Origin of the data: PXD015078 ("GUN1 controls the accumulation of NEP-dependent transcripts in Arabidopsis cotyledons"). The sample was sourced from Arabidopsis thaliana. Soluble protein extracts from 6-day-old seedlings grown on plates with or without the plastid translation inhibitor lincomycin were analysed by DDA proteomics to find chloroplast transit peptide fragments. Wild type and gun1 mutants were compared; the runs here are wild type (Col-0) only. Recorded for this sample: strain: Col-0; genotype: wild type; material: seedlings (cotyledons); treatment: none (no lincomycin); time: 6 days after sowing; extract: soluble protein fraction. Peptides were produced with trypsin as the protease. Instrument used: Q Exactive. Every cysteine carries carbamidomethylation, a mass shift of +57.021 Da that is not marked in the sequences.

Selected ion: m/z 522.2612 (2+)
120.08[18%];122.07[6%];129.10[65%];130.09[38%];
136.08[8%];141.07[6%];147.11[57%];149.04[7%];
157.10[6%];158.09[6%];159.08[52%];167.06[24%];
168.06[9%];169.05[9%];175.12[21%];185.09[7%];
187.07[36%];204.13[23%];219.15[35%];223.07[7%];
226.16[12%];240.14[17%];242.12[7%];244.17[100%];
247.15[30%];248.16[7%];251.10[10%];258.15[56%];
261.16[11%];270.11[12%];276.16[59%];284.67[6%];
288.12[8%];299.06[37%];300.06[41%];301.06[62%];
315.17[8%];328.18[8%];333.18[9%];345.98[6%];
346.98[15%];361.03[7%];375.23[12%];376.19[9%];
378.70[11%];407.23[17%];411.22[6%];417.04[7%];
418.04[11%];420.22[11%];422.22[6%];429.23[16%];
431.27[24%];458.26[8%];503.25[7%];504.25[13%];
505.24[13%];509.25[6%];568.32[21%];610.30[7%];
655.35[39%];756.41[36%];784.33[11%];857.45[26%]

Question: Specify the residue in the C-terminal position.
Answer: Lysine (K)

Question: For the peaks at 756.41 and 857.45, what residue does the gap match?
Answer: Subtraction gives 101.04, which matches the residue mass of threonine (T) (101.05).

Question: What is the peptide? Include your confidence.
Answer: DATTSHGNIK
Assignment confidence: 99%

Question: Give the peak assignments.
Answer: 147.11 = y1; 431.27 = y4; 568.32 = y5; 284.67 = y5^2+; 655.35 = y6; 328.18 = y6^2+; 756.41 = y7; 378.70 = y7^2+; 857.45 = y8; 429.23 = y8^2+; 187.07 = b2; 288.12 = b3; 784.33 = b8; 129.10 = y1-H2O; 130.09 = y1-NH3; 270.11 = b3-H2O; 159.08 = a2; 422.22 = int(HGNI)